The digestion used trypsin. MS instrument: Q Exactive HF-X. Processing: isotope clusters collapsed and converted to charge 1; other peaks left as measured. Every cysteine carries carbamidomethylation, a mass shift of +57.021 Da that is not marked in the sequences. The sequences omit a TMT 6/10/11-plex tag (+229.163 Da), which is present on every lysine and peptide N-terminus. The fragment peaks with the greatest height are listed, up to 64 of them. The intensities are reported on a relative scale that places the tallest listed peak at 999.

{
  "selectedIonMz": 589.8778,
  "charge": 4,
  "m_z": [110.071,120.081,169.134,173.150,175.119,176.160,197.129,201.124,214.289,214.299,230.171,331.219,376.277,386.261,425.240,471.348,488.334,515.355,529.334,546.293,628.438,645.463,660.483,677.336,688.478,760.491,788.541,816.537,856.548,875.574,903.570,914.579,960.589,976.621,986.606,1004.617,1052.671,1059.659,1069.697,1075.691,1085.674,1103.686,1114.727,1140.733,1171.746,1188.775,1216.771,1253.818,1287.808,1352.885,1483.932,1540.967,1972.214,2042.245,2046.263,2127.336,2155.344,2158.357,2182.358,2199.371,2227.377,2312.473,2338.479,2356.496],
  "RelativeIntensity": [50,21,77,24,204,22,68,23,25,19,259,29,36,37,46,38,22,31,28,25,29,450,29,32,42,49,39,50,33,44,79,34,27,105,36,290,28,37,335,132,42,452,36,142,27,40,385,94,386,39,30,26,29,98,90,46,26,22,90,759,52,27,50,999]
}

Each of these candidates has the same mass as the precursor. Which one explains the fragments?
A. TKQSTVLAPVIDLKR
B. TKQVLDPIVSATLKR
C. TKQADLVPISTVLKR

Choose A, TKQSTVLAPVIDLKR. b and y ions matched in the spectrum: 17 for A, 7 for B and 7 for C.

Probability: 0.99
Ion assignments: {"2356.496": "prec", "1103.686": "b6", "645.463": "y3", "1287.808": "b8", "1216.771": "b7", "1069.697": "y7", "1004.617": "b5", "230.171": "intact tag", "175.119": "y1", "1140.733": "y8", "1075.691": "a6", "976.621": "a5", "1253.818": "y9", "903.570": "b4", "169.134": "int PV-CO", "197.129": "int PV", "816.537": "b3", "760.491": "y4", "425.240": "int PVID", "875.574": "a4", "1085.674": "b6-H2O", "688.478": "b2", "1188.775": "a7", "788.541": "a3", "1352.885": "y10", "471.348": "int LK", "986.606": "b5-H2O", "856.548": "y5-NH3", "515.355": "y2-NH3", "1483.932": "b10", "628.438": "y3-NH3", "331.219": "b1", "660.483": "a2", "1052.671": "y7-NH3", "1540.967": "y12", "201.124": "int TV"}